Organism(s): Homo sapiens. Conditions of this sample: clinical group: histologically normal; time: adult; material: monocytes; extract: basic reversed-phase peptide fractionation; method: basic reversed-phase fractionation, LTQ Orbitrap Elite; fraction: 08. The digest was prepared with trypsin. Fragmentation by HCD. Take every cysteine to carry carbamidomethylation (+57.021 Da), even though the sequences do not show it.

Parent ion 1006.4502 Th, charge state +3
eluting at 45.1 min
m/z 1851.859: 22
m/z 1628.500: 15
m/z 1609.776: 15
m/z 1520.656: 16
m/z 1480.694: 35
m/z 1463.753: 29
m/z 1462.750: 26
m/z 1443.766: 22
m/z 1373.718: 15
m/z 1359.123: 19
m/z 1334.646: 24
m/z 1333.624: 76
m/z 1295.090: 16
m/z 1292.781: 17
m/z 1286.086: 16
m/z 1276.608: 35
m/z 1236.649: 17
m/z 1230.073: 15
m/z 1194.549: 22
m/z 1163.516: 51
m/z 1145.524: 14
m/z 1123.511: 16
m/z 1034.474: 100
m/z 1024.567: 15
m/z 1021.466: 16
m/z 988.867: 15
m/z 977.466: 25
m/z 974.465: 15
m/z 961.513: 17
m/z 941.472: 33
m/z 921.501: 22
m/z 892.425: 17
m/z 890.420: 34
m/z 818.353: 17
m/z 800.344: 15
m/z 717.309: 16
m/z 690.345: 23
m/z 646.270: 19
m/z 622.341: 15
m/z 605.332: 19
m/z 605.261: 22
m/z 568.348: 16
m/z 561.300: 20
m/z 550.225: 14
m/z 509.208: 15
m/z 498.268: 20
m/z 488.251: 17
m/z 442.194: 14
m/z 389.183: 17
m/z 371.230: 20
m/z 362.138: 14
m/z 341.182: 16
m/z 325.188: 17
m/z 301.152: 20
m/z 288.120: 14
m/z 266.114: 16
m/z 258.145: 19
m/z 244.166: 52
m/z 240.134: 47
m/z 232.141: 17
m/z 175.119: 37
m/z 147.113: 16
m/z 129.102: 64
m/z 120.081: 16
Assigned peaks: y1 +R 175.12, y2 +G 232.14, y5 +EVT 561.30, y6 +E 690.35, y8 +AE 890.42, y9 +S 977.47, y10 +G 1034.47, y11 +E 1163.52, y12 +L 1276.61, y13 +G 1333.62, y14 +F 1480.69, y18 1851.86, y22 2+ 1123.51, y24 2+ +AA 1194.55, y25 2+ +A 1230.07, y27 2+ +EE 1359.12, b2 +(+43.01)-EK 301.15, y11-H2O 1145.52, y20-H2O 2+ 1021.47, y26-NH3 2+ 1286.09, KE-H2O internal 240.13, KE internal 258.15, SAE internal 288.12, imm(F) 120.08
Candidate: (+43.01)-EKEEAAAGEHAGGQEFGLEGSAEEEVTGR - 0.98
Theoretical neutral mass: 3016.3282 Da
Precursor error: +0.2 ppm
Backbone bonds with an ion: 16 of 28
Source protein: Apolipoprotein B receptor (APOBR, Q0VD83)
Location: 794-822
Taxon: Homo sapiens
Residues the ladder does not order: E1-K2, G8-A11, G12-E15, A22-E23, E25-T27